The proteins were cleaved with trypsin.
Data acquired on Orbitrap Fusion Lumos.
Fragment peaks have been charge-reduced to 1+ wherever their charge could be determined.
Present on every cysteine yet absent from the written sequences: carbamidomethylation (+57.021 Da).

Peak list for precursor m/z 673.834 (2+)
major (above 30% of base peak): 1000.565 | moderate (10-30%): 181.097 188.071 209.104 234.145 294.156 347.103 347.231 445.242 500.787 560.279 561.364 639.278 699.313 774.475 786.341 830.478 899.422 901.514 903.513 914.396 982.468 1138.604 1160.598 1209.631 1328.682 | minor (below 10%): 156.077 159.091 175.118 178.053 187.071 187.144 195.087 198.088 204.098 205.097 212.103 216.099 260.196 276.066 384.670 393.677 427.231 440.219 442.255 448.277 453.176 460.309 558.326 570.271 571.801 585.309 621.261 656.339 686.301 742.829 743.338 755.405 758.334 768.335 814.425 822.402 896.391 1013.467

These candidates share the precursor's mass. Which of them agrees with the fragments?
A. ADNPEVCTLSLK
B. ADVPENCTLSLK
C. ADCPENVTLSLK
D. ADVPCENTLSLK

Answer: C

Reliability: 0.99
Labelled peaks: 187.071 (b2), 260.196 (y2), 347.103 (b3), 347.231 (y3), 460.309 (y4), 500.787 (y9++), 561.364 (y5), 571.801 (y10-H2O++), 774.475 (y7), 903.513 (y8), 1000.565 (y9), 1160.598 (y10)